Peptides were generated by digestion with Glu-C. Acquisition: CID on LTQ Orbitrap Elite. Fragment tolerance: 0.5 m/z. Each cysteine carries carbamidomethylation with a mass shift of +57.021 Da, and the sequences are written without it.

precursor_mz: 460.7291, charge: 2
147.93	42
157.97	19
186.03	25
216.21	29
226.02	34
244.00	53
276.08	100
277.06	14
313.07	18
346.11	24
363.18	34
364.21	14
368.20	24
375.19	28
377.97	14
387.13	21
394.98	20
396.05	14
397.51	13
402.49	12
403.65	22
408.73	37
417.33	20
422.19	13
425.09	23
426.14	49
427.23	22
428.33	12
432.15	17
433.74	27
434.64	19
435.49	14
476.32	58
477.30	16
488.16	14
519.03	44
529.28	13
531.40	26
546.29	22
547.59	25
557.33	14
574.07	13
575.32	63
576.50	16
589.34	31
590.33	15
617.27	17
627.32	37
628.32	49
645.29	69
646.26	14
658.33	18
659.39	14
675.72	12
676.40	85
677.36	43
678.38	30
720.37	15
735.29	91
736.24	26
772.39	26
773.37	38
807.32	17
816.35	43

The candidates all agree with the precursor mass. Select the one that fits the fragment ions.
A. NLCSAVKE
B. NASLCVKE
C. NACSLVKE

Answer: C

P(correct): 0.99
What each peak is:
276.08  y2
735.29  y6
645.29  b6
575.32  y5
147.93  y1
773.37  b7
375.19  y3
736.24  y6 13C
186.03  b2
346.11  b3
368.20  y6++
403.65  y7++
546.29  b5
157.97  a2
576.50  y5 13C
646.26  b6 13C
557.33  y5-H2O
488.16  y4